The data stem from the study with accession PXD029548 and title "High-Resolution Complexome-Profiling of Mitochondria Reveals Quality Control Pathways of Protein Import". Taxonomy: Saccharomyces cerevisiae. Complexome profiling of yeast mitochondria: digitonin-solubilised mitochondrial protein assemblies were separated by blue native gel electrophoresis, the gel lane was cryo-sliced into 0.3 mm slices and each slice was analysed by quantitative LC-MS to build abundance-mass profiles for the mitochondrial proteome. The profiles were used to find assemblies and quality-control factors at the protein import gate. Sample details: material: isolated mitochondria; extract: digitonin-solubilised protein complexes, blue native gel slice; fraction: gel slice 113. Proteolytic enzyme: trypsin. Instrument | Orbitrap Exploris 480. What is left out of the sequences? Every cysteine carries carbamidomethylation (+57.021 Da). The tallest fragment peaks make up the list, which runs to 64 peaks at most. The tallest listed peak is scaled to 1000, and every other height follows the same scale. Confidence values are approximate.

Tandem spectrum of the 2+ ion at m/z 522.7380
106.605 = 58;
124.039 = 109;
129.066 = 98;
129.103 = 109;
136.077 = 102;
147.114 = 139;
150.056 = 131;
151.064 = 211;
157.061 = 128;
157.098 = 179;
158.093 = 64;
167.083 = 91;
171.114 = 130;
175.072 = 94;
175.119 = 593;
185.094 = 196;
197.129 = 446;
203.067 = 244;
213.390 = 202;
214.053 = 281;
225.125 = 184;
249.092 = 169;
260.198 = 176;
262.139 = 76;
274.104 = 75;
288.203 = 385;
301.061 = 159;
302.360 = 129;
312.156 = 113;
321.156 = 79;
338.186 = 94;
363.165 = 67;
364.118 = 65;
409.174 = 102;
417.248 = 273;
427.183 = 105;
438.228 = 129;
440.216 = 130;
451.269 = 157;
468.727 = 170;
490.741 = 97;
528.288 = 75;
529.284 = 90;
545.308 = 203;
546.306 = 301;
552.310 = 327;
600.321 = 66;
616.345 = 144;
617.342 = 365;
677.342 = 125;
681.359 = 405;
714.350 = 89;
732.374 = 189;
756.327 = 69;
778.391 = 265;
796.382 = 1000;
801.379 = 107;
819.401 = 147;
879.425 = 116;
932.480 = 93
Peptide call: TM[+15.9949]DETLYR
Confidence: 99%
Mods: oxidation on M2
Molecular formula: C43H69N11O17S
Monoisotopic mass: 1043.4594 Da
Precursor error: +2.0 ppm
Bond coverage: 6 of 7
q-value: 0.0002
Organism: Saccharomyces cerevisiae
Precursor neutral mass: 1043.461 Da
Identified fragments: {"175.12": "y1", "338.19": "y2", "451.27": "y3", "552.31": "y4", "681.36": "y5", "796.38": "y6", "249.09": "b2", "364.12": "b3", "158.09": "y1-17", "321.16": "y2-17", "879.43": "y7-64", "185.09": "b2-64", "490.74": "prec-64(2+)", "136.08": "imm. Y"}